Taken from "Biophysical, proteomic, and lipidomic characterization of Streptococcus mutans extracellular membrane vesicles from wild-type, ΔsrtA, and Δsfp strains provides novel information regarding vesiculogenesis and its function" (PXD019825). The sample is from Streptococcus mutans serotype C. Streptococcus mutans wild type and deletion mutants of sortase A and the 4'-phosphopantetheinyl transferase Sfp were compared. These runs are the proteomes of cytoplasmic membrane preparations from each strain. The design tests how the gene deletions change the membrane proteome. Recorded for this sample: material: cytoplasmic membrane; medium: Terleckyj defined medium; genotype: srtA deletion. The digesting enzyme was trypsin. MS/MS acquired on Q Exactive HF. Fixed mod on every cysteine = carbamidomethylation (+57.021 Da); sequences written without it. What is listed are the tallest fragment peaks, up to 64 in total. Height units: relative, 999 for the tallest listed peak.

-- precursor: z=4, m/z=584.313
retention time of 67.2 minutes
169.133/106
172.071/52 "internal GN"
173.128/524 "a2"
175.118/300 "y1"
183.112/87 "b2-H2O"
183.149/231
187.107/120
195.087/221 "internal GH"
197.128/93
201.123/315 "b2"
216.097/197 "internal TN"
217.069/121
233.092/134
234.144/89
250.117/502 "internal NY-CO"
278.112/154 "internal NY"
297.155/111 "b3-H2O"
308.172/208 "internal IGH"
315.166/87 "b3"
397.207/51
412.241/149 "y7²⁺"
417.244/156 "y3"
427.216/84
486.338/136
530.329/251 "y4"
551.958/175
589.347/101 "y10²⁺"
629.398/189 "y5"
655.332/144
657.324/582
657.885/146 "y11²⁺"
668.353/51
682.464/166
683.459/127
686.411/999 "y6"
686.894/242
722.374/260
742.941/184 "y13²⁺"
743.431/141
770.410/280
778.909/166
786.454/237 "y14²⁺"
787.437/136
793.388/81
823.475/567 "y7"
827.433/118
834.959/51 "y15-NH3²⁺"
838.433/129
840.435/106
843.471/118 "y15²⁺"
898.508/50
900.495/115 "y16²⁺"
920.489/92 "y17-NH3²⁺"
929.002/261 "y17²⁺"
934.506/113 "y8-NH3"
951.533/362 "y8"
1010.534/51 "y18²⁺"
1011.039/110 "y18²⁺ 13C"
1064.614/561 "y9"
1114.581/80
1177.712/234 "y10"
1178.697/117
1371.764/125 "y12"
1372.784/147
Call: VTNYGNNSIGHILQHGVILER (99%)
Calculated mass: 2333.2240 Da
Share of listed intensity explained: 64%
Precursor neutral mass: 2333.223 Da
Looks chimeric with: VPLSEIDTKLPYYSK (3+), giving b2 197.128, y2 234.144, y3 397.207, y5 657.324, y6 770.410, y9 1114.581